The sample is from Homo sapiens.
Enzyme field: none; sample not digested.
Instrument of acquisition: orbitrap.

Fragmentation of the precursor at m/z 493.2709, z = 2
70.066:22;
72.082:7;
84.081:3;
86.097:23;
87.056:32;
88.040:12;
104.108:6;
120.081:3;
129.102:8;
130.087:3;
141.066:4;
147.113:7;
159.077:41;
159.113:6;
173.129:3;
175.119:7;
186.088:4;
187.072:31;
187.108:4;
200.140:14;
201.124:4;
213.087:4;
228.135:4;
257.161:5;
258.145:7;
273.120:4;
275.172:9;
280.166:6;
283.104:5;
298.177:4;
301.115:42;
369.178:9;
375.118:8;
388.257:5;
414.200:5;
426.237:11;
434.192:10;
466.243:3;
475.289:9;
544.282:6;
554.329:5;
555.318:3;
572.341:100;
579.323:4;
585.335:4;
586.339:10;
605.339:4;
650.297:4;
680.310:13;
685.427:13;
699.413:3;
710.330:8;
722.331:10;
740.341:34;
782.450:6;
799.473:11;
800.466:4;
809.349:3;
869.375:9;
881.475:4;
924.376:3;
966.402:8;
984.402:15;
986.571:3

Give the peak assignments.
70.066 (imm(P)); 84.081 (imm(K-NH3)); 86.097 (imm(L/I)); 87.056 (imm(N)); 88.040 (a1); 129.102 (y1-H2O); 130.087 (y1-NH3); 147.113 (y1); 159.077 (a2); 173.129 (internal-SL-CO); 186.088 (internal-AN); 187.072 (b2); 200.140 (internal-NL-CO); 201.124 (internal-SL); 228.135 (internal-NL); 257.161 (y2-H2O); 258.145 (y2-NH3); 273.120 (a3); 275.172 (y2); 280.166 (internal-LPS-H2O); 283.104 (b3-H2O); 298.177 (internal-LPS); 301.115 (b3); 388.257 (y3); 414.200 (b4); 426.237 (internal-PSLQ); 475.289 (y4); 554.329 (y5-H2O); 555.318 (y5-NH3); 572.341 (y5); 685.427 (y6); 782.450 (y7-NH3); 799.473 (y7)

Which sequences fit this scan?
DANLPSLQK
Chance of being right: 0.99

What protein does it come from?
E3 ubiquitin-protein ligase RNF123 (RNF123, Q5XPI4), residues 996 to 1004.

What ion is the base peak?
At m/z 572.341 the ion is y5, which denotes the last 5 residues (PSLQK), charge 1+.

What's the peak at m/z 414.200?
The m/z 414.200 peak is b4, meaning the first 4 residues (DANL), charge 1+.